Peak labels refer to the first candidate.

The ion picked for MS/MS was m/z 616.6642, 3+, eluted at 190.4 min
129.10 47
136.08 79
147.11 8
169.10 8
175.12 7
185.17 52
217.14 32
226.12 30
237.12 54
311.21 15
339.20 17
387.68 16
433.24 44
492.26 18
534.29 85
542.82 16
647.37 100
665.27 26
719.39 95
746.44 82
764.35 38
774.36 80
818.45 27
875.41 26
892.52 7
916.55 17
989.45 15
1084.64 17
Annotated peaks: 129.10 y1-18, 136.08 Imm-Y, 147.11 y1, 169.10 int. PA, 226.12 int. PAG, 339.20 int. PAGI, 433.24 y5, 534.29 y6, 542.82 y12^2, 647.37 y7, 665.27 b6, 746.44 y8, 764.35 b7, 916.55 y10, 989.45 b10, 1084.64 y12
Top hit: SGYEDLVPAGIVLTGGTAK 0.99
Modified residues: none
Elemental formula: C82H134N20O28
Calculated mass: 1846.9676 Da
Intensity explained: 59%
From protein: Cell division protein FtsA (ftsA, Q88N72)
Protein's organism: Pseudomonas putida
Observed mass: 1846.971 Da

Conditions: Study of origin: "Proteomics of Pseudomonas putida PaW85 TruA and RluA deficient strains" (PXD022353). The sample originates from Pseudomonas putida KT2440. The sample: strain: PaW85 (KT2440 isogenic); material: whole cells; genotype: truA deletion; medium: M9 glucose + casamino acids; time: mid-log phase. The peptides result from digestion with trypsin. Spectra from LTQ Orbitrap XL.